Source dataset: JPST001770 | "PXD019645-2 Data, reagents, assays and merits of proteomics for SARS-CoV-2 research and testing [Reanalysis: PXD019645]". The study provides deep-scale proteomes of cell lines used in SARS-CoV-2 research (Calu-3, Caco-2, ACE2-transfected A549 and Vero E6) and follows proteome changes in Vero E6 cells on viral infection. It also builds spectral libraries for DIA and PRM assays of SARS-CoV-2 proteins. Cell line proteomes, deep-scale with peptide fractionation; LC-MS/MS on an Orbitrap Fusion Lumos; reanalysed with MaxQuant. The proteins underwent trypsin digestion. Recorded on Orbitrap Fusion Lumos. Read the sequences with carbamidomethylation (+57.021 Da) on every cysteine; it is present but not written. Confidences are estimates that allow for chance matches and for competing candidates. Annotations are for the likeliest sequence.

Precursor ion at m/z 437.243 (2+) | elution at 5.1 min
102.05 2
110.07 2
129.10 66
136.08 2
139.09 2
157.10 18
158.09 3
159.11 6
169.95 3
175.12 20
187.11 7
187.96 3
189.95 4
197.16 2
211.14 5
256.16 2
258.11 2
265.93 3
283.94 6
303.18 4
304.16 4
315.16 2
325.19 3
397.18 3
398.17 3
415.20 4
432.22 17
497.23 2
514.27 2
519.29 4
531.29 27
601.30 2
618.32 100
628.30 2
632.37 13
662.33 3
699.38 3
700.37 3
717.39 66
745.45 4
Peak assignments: 175.12 y(1) +R | 304.16 y(2) +E | 432.22 y(3) +Q | 531.29 y(4) +V | 618.32 y(5) +S | 717.39 y(6) +V | 157.10 b(2) +GV | 256.16 b(3) +V | 158.09 y(1)-NH3 | 415.20 y(3)-NH3 | 514.27 y(4)-NH3 | 601.30 y(5)-NH3 | 699.38 y(6)-H2O | 700.37 y(6)-NH3 | 139.09 b(2)-H2O | 325.19 b(4)-H2O | 129.10 a(2) | 159.11 int VS-CO | 187.11 int VS | 258.11 int QE | 315.16 int SVQ | 102.05 imm(E)
First choice: GVVSVQER (almost certain)
Molecular formula: C36H64N12O13
Share of listed intensity explained: 84%
Bond coverage: 6 of 7
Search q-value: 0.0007
Observed mass: 872.471 Da